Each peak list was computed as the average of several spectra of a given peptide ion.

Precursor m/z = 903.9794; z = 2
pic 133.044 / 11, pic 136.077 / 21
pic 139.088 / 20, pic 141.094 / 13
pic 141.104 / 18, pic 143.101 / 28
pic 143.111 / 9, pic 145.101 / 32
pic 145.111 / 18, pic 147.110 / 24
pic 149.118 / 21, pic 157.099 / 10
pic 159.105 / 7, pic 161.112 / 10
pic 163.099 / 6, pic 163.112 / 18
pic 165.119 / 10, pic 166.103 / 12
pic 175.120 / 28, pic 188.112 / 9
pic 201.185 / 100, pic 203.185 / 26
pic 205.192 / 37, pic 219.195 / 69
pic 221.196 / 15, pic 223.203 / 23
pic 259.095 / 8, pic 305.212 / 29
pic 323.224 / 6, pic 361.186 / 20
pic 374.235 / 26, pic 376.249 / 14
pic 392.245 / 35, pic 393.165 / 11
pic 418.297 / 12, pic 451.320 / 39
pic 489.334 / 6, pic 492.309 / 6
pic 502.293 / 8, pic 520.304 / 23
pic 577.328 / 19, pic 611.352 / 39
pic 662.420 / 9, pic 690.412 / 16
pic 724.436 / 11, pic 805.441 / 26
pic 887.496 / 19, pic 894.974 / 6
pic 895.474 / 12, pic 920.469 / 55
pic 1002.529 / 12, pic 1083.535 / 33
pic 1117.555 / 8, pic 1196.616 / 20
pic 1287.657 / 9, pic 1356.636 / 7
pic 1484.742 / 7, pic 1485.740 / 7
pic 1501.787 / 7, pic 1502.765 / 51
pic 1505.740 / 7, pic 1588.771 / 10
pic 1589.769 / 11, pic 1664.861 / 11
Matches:
* [iTRAQ8plex]-SQGLDDYIC[Carbamidomethyl]K[iTRAQ8plex] | 99%
Modifications: an iTRAQ 8-plex tag on the N-terminus, carbamidomethylation on C9 and an iTRAQ 8-plex tag on K10
Chemical formula: C64[13C]14H127N19[15N]2O25S
Calculated monoisotopic mass: 1805.9443 Da
Cleavages seen: 9 of 9
Protein: CTP synthase (pyrG, P0A7E5)
Protein positions: 253-262
Species: Escherichia coli
Residues the ladder does not order: none
Annotated peaks: 133.044 is C(cam) immonium, 136.077 is Y immonium, 305.212 is whole tag, 392.245 is b1, 451.320 is y1, 492.309 is a2, 502.293 is b2-H2O, 520.304 is b2, 577.328 is b3, 611.352 is y2, 662.420 is a4, 690.412 is b4, 724.436 is y3, 805.441 is b5, 887.496 is y4, 894.974 is precursor-H2O(2+), 895.474 is precursor-NH3(2+), 920.469 is b6, 1002.529 is y5, 1083.535 is b7, 1117.555 is y6, 1196.616 is b8, 1287.657 is y8, 1356.636 is b9

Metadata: The sample comes from Escherichia coli. Fragmentation | HCD.